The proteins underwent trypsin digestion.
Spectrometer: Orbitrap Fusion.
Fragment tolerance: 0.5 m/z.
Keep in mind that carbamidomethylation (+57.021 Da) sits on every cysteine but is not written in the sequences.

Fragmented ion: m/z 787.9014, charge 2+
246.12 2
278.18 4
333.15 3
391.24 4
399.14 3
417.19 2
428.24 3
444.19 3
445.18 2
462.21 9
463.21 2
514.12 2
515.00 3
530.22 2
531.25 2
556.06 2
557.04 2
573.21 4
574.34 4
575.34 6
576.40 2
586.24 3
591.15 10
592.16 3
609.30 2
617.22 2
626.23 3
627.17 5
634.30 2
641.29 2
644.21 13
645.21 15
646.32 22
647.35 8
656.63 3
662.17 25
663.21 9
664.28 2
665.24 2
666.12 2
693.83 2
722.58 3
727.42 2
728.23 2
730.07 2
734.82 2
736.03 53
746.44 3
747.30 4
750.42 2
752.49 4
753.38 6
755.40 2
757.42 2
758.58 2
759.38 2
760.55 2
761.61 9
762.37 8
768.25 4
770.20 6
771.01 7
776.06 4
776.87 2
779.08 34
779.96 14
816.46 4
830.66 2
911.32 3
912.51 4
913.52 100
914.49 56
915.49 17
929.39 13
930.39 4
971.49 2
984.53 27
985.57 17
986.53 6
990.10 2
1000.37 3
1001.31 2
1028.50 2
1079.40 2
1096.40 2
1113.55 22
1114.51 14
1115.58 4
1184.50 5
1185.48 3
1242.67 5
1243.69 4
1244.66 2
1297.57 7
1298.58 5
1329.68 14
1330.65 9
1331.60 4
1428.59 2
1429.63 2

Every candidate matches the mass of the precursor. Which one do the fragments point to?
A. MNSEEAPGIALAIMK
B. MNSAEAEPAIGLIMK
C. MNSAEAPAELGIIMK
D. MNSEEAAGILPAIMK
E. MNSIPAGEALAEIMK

A, peptide MNSEEAPGIALAIMK. How many b and y ions does each candidate match? 24 for A, 14 for B, 13 for C, 18 for D and 13 for E.

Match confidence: 0.99
Peak identities:
- y2, 278.18
- y3, 391.24
- y5, 575.34
- y6, 646.32
- y8, 816.46
- y9, 913.52
- y10, 984.53
- y11, 1113.55
- y12, 1242.67
- y13, 1329.68
- b2, 246.12
- b3, 333.15
- b5, 591.15
- b6, 662.17
- b9, 929.39
- b10, 1000.37
- b12, 1184.50
- b13, 1297.57
- b14, 1428.59
- b5-H2O, 573.21
- b6-H2O, 644.21
- b6-NH3, 645.21
- b9-H2O, 911.32
- y4 or b4, 462.21
- precursor-H2O++, 779.08
- y5 isotope, 576.40
- b5 isotope, 592.16
- y6 isotope, 647.35
- b6 isotope, 663.21
- y9 isotope, 914.49
- b9 isotope, 930.39
- y10 isotope, 985.57
- b10 isotope, 1001.31
- y11 isotope, 1114.51
- b12 isotope, 1185.48
- y12 isotope, 1243.69
- b13 isotope, 1298.58
- y13 isotope, 1330.65
- b14 isotope, 1429.63